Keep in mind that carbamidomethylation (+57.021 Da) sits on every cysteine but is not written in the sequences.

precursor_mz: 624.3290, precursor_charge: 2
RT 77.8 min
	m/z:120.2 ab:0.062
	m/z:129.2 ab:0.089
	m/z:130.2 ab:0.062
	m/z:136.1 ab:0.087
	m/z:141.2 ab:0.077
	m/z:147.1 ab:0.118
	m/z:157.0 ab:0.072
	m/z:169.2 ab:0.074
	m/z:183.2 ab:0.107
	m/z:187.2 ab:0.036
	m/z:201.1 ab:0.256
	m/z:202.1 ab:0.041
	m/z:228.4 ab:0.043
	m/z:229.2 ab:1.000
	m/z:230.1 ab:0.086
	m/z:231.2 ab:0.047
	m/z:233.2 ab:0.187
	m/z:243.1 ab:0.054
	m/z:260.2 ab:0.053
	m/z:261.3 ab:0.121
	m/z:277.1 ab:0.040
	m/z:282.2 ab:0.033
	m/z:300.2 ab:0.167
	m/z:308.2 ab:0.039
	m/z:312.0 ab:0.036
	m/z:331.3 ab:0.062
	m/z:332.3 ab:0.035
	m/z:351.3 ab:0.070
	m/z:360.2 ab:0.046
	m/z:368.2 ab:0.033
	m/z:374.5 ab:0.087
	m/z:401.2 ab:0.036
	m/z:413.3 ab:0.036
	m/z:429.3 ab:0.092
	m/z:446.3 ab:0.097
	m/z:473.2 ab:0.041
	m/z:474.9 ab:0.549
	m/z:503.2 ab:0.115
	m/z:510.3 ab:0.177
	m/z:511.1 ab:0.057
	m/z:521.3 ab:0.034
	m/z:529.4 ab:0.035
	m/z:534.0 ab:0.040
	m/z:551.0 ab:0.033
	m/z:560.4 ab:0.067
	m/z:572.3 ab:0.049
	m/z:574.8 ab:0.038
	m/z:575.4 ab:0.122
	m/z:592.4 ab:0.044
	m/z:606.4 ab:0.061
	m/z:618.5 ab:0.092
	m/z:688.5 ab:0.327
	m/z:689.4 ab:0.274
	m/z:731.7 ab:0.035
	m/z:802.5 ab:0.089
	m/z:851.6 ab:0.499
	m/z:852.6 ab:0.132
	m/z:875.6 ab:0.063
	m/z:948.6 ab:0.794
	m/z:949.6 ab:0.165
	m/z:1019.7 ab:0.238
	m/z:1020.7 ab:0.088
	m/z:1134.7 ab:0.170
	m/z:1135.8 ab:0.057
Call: LDAPYLEDAIK
Assignment confidence: very strong, 99%
PTMs: none | Molecular formula: C57H90N12O19 | Precursor error: -0.9 ppm | Explained intensity: 69% | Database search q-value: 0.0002 | Order not fixed by the main ion series: none
Assigned peaks: {"y1-H2O": 129.2, "immonium Y": 136.1, "y1": 147.1, "a2": 201.1, "b2": 229.2, "y2": 260.2, "b3-H2O": 282.2, "b3": 300.2, "y3": 331.3, "y4-NH3": 429.3, "y4": 446.3, "y8 2+": 474.9, "y9 2+": 510.3, "b5": 560.4, "y5": 575.4, "y6": 688.5, "b7": 802.5, "y7": 851.6, "y7 M+1": 852.6, "y8": 948.6, "y8 M+1": 949.6, "y9": 1019.7, "y9 M+1": 1020.7, "y10": 1134.7, "y10 M+1": 1135.8}

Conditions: Protease used: trypsin. Fragmentation was carried out by HCD. Expect fragment mass errors of up to 0.5 m/z.